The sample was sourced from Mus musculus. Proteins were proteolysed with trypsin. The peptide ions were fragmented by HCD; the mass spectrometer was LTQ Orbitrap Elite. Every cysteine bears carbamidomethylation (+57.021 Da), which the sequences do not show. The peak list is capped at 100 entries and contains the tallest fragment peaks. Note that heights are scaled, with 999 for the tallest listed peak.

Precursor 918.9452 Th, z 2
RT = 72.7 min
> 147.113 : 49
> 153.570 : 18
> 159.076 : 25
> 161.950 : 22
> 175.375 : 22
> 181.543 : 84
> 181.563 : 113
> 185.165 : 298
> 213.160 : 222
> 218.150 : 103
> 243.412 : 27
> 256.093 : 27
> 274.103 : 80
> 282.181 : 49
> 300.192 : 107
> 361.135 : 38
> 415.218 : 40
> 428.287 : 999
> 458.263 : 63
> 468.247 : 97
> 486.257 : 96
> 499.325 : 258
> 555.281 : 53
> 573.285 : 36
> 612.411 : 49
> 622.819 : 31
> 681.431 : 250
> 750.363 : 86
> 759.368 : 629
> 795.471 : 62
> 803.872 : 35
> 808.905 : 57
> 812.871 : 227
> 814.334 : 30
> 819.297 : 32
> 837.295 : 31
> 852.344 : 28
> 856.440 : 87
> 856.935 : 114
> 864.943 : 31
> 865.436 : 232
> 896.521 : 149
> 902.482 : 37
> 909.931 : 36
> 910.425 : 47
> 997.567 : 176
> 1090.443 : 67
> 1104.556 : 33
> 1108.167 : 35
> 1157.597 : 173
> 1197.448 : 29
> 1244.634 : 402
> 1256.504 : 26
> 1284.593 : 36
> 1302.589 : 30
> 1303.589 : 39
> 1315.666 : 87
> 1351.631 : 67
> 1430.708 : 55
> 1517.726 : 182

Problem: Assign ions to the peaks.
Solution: 147.113 -> y1 +K; 218.150 -> y2 +A; 428.287 -> y4 +PL; 902.482 -> y8; 1351.631 -> y12; 812.871 -> y15++ +SN(+0.98)A; 213.160 -> b2 +IV; 300.192 -> b3 +S; 415.218 -> b4 +N(+0.98); 486.257 -> b5 +A; 573.285 -> b6 +S; 803.872 -> y15-H2O++; 282.181 -> b3-H2O; 468.247 -> b5-H2O; 555.281 -> b6-H2O; 185.165 -> a2; 458.263 -> a5; 909.931 -> precursor-H2O++; 910.425 -> precursor-NH3++; 256.093 -> internal SN(+0.98)A-H2O; 274.103 -> internal SN(+0.98)A; 361.135 -> internal SN(+0.98)AS

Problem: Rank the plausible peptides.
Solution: IVSN(+0.98)ASCTTNCLSPLAK
Confidence in the match: 0.99

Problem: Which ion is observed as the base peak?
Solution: m/z 428.287 is y4: the last 4 residues (PLAK), charge 1+.

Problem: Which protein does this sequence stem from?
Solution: Glyceraldehyde-3-phosphate dehydrogenase (Gapdhrt, S4R1W1), residues 144 to 160.

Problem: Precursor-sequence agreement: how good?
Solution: Calculated m/z 918.9451 implies an error of +0.1 ppm.